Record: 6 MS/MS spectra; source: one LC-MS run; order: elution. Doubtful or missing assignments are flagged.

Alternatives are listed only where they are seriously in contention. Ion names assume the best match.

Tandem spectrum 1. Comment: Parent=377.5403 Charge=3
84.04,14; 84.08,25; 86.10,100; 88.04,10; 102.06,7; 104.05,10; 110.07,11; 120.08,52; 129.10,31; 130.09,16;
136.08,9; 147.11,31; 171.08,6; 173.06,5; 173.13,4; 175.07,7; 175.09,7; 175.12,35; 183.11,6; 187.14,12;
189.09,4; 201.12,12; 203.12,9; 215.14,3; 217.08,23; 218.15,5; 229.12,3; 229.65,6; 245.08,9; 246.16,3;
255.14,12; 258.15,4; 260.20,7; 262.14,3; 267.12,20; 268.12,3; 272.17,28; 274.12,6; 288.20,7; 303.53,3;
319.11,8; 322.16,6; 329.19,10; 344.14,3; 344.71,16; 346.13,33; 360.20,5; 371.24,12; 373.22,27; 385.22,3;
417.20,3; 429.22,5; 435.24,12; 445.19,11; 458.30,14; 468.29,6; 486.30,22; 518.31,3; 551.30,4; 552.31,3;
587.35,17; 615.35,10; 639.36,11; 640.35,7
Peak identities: 84.04 imm(E-H2O); 86.10 imm(L/I); 88.04 imm(D); 102.06 imm(E); 175.12 y1; 189.09 a2; 217.08 b2; 255.14 y2-NH3; 272.17 y2; 344.14 int. DEV; 346.13 b3; 373.22 y3; 417.20 a4; 445.19 b4; 468.29 y4-H2O; 486.30 y4; 587.35 y5
Likeliest peptide: TDEVVTLTPR (confidence 0.99)

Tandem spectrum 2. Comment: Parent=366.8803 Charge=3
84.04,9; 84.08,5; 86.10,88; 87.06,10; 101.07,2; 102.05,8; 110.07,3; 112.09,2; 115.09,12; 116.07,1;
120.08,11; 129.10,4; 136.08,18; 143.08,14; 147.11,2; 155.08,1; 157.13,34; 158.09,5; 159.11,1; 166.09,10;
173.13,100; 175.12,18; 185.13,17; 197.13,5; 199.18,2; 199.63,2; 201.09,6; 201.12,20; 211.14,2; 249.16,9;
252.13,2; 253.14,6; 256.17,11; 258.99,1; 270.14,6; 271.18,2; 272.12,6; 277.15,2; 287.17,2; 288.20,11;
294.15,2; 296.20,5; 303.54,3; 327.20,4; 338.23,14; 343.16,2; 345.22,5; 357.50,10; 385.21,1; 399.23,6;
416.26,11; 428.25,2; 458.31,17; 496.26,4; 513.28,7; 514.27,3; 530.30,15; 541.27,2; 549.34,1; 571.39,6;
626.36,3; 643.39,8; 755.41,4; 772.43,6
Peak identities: 84.04 imm(E-H2O); 86.10 imm(L/I); 87.06 imm(N); 101.07 imm(Q); 102.05 imm(E); 112.09 imm(R-NH3); 115.09 int. AA-CO; 143.08 int. AA; 157.13 a2; 158.09 y1-NH3; 175.12 y1; 185.13 b2; 201.09 int. AE; 256.17 b3; 271.18 y2-NH3; 272.12 int. AAE; 288.20 y2; 327.20 b4; 385.21 int. LAAE; 399.23 y3-NH3; 416.26 y3; 513.28 y4-NH3; 530.30 y4; 626.36 y5-NH3; 643.39 y5; 755.41 y6-NH3; 772.43 y6
Likeliest peptide: ALAAELNQLR (confidence 0.99)

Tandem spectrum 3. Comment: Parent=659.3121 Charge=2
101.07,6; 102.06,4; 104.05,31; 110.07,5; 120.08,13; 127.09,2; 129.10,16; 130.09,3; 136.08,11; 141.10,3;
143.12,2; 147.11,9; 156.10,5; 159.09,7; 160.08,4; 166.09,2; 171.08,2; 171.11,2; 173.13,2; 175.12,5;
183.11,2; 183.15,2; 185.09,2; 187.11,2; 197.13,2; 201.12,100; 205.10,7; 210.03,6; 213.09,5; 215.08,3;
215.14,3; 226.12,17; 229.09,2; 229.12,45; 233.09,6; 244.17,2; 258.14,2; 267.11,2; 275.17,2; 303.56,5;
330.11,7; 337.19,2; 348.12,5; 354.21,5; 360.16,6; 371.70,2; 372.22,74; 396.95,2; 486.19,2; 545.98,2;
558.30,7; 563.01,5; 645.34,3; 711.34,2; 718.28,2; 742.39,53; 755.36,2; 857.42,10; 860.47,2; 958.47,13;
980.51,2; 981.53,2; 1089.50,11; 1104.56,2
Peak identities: 101.07 imm(Q); 104.05 imm(M); 129.10 y1-H2O; 130.09 y1-NH3; 147.11 y1; 159.09 imm(W); 185.09 int. PS; 201.12 a2; 205.10 int. MT-CO; 213.09 int. DP; 215.08 int. MT-H2O; 226.12 int. PQ; 229.12 b2; 233.09 int. MT; 258.14 y2-NH3; 275.17 y2; 330.11 int. MTD-H2O; 348.12 int. MTD; 354.21 y3-H2O; 360.16 b3; 371.70 y6²⁺; 372.22 y3; 558.30 y4; 645.34 y5; 742.39 y6; 857.42 y7; 958.47 y8; 1089.50 y9
Likeliest peptide: DIMTDPSWPQK (confidence 0.99)

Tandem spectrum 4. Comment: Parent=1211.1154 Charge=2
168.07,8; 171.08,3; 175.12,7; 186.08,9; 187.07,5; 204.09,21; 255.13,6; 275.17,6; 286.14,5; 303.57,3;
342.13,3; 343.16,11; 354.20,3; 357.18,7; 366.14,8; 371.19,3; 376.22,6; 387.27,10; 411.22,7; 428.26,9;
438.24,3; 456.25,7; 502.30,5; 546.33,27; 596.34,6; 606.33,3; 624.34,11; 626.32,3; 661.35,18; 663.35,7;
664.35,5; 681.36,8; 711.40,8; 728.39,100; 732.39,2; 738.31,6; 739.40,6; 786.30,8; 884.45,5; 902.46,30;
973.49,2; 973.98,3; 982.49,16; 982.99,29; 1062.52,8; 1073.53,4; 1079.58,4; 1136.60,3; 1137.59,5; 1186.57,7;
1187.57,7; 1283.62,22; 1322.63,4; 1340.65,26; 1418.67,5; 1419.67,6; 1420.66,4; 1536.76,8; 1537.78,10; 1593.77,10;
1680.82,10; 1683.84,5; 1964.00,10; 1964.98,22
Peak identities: none made
Likeliest peptide: none found

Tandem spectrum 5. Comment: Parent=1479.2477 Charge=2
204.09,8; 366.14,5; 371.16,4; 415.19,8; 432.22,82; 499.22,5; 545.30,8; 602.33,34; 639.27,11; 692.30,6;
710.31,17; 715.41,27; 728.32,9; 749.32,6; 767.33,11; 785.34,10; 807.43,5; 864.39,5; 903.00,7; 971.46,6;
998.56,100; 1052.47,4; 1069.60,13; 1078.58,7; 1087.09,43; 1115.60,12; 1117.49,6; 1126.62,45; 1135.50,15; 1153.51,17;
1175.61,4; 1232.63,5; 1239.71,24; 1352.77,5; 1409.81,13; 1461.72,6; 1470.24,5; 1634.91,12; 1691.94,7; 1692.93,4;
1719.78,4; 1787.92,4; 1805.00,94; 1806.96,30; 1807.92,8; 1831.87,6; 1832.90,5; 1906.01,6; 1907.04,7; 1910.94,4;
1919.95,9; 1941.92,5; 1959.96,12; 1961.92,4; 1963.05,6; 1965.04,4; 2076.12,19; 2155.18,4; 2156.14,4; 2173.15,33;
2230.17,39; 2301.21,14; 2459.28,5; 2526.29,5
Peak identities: none made
Likeliest peptide: no peptide assigned

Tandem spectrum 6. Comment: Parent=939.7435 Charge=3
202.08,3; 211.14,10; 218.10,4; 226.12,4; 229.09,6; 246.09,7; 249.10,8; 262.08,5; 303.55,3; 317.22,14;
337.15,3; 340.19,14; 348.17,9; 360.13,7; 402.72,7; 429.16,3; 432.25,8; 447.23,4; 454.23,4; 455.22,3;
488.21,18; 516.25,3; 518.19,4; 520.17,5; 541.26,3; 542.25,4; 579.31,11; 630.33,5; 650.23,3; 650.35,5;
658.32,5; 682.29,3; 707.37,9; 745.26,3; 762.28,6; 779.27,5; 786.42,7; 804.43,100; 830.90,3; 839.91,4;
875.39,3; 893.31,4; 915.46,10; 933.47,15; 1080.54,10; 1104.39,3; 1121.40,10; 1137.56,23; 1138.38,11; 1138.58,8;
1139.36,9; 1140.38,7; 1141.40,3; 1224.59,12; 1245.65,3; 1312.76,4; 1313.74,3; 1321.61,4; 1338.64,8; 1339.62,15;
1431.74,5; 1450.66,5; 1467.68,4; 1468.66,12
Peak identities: none made
Likeliest peptide: no confident match

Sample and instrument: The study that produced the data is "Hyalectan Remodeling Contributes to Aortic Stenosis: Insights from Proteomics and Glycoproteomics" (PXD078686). organism=Homo sapiens. Experimental condition: material: aortic valve leaflet; extract: 4 M guanidine hydrochloride extract (core matrisome), deglycosylated. Protein digestion was performed with trypsin. Fragmentation by HCD; spectra measured on Q Exactive HF.